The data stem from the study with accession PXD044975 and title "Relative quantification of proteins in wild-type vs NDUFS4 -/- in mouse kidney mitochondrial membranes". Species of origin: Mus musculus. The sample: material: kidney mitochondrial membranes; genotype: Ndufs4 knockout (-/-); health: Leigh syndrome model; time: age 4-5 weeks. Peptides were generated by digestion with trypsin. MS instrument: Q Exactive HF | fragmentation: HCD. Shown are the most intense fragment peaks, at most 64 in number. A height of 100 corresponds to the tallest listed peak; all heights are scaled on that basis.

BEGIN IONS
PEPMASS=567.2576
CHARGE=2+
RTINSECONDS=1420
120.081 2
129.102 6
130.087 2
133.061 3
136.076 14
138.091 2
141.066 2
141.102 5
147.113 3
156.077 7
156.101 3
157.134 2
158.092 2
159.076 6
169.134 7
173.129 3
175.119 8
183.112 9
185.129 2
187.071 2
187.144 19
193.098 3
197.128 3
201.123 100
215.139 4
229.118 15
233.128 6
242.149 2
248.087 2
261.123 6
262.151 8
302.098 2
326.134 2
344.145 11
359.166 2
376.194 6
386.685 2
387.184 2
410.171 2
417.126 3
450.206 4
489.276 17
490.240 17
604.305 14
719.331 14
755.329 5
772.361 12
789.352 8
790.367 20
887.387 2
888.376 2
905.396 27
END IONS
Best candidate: DLDADDINSR, probability 0.99
Modifications: none; Formula: C44H72N14O21; Mass error: +0.9 ppm; Matched intensity: 64%; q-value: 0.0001; Taxon: Mus musculus; Neutral mass: 1132.501 Da; Peptide ends: one end was not made by the enzyme; Order taken from the database: D1-L2
Identified fragments: 175.119: y1, 262.151: y2, 376.194: y3, 489.276: y4, 604.305: y5, 719.331: y6, 790.367: y7, 905.396: y8, 229.118: b2, 344.145: b3, 158.092: y1-NH3, 359.166: y3-NH3, 772.361: y7-H2O, 386.685: y7-H2O^2, 887.387: y8-H2O, 888.376: y8-NH3, 326.134: b3-H2O, 201.123: a2, 159.076: int. DA-CO, 187.071: int. DA, 302.098: int. DAD, 417.126: int. DADD